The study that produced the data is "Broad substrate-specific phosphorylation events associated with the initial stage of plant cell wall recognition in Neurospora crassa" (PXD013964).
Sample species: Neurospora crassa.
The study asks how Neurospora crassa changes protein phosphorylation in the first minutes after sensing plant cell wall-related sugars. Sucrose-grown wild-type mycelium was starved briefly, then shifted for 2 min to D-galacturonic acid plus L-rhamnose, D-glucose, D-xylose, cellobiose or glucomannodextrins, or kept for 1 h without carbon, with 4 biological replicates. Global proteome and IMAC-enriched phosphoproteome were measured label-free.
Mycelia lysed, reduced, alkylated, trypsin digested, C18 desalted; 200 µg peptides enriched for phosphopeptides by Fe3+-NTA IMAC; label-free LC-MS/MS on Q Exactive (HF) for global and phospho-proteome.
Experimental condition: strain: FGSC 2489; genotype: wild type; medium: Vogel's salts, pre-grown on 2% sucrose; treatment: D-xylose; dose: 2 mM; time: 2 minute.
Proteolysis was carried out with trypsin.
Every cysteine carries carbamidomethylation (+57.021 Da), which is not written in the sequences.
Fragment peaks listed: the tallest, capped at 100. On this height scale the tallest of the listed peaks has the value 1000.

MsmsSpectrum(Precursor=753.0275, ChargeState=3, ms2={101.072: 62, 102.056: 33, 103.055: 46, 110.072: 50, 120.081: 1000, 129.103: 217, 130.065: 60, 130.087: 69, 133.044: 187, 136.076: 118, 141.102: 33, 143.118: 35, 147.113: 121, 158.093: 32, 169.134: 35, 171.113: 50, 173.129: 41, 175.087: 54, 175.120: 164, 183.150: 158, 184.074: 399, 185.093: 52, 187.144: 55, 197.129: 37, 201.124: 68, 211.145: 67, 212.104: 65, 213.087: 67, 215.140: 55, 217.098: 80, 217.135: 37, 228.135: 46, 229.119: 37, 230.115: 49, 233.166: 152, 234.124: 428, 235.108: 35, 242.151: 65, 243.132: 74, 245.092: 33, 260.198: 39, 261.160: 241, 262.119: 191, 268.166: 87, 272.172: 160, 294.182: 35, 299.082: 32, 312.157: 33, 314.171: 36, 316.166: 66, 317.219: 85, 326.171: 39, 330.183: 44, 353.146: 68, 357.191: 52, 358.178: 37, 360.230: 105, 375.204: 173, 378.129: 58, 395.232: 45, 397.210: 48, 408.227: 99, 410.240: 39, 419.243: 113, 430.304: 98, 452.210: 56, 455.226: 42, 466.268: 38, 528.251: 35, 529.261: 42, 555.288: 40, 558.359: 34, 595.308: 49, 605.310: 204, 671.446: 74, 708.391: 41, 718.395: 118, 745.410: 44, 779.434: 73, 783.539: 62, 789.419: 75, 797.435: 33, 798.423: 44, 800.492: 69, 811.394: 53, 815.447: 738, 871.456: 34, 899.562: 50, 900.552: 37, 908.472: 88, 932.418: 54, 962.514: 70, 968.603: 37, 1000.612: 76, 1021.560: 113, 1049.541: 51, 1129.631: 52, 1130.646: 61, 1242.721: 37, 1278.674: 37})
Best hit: LFVLNSDVCCSFPLGEMLR - 99%
Formula: C99H157N25O29S3
Monoisotopic mass: 2256.0741 Da
Precursor mass error: -6.0 ppm
Bond coverage: 10 of 18
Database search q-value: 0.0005
Residues whose order the peaks leave open: L1-F2, L4-D7, V8-C10, G15-E16, M17-L18
Peak assignments:
102.056 immonium E
120.081 immonium F
133.044 immonium C(cam)
158.093 y(1)-NH3+
175.120 y(1)+
233.166 a(2)+
261.160 b(2)+
268.166 PLG internal
360.230 b(3)+
397.210 PLGE internal
408.227 y(7)++
419.243 y(3)+
528.251 PLGEM internal
605.310 y(5)+
718.395 y(6)+
789.419 b(7)+
797.435 y(7)-H2O+
798.423 y(7)-NH3+
815.447 y(7)+
871.456 b(8)-NH3+
962.514 y(8)+
1049.541 y(9)+